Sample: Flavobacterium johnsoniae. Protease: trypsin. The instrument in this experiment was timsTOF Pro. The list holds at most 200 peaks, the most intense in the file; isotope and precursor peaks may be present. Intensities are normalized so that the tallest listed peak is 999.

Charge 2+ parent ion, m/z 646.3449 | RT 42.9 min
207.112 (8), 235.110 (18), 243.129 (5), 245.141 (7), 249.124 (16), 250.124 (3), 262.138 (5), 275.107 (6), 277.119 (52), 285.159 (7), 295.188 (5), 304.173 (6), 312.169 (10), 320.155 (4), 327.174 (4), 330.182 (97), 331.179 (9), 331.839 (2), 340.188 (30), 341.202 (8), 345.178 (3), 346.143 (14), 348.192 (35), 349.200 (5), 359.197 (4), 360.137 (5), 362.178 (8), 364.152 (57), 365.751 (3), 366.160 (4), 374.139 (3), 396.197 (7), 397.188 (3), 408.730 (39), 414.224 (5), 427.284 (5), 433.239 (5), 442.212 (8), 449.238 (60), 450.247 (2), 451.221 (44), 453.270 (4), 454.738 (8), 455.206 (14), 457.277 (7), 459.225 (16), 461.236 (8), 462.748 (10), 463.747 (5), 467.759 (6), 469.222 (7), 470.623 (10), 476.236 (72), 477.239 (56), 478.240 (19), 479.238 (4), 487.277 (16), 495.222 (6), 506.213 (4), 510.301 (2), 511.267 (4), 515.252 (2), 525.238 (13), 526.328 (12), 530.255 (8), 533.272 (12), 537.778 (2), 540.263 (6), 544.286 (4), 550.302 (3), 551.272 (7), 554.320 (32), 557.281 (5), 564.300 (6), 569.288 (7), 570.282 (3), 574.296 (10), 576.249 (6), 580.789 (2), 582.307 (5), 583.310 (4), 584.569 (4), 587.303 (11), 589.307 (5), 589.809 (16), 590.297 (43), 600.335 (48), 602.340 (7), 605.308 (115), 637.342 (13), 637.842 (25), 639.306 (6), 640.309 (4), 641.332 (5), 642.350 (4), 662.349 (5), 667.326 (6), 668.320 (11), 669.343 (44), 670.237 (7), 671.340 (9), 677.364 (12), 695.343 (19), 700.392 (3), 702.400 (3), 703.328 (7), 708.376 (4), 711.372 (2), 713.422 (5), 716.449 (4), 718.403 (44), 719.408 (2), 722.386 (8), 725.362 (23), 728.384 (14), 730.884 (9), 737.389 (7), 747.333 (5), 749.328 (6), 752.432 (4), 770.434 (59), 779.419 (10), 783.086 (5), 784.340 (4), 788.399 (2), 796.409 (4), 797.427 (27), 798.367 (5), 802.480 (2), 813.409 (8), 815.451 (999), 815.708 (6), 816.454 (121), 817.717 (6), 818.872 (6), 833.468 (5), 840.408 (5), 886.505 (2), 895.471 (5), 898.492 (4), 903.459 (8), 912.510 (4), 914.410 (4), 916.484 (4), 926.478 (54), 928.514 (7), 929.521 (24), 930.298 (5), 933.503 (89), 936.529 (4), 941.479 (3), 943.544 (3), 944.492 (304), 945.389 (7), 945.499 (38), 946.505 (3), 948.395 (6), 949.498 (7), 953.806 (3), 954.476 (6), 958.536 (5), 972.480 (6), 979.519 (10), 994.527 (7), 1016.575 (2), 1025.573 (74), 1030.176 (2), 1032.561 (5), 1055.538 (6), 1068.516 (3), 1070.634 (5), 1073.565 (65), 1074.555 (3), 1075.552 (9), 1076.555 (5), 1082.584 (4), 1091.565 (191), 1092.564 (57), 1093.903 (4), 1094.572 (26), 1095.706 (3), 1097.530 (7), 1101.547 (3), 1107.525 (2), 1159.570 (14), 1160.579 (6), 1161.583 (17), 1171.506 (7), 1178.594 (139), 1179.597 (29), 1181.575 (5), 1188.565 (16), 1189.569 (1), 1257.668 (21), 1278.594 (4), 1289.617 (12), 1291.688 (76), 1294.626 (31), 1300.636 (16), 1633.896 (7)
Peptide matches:
  LSFEPIELTDK (99%)
Modified residues: none
Chemical formula: C59H94N12O20
Calculated mass: 1290.6707 Da
Mass error: +3.5 ppm
Bonds covered: 7 of 10
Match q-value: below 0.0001
Identified fragments:
815.451	y7
944.492	y8
1091.565	y9
1178.594	y10
816.454	y7 M+1
605.308	y5
330.182	b3-H2O
1073.565	y9-H2O
1092.564	y9 M+1
364.152	internal-SFE
926.478	y8-H2O
277.119	internal-FE
718.403	y6
669.343	internal-PIELTD
945.499	y8 M+1
348.192	b3
554.320	internal-PIELT
340.188	internal-EPI
1179.597	y10 M+1
235.110	internal-SF
1161.583	y10-NH3
589.809	y10^2
249.124	internal-FE-CO
459.225	b4-H2O
346.143	internal-SFE-H2O
637.342	p-H2O^2
587.303	y5-H2O
574.296	b5
207.112	internal-SF-CO
262.138	y2
453.270	internal-PIEL
946.505	y8 M+2
700.392	y6-H2O
345.178	y3-H2O
537.778	y9-NH3^2
580.789	y10-H2O^2
719.408	y6 M+1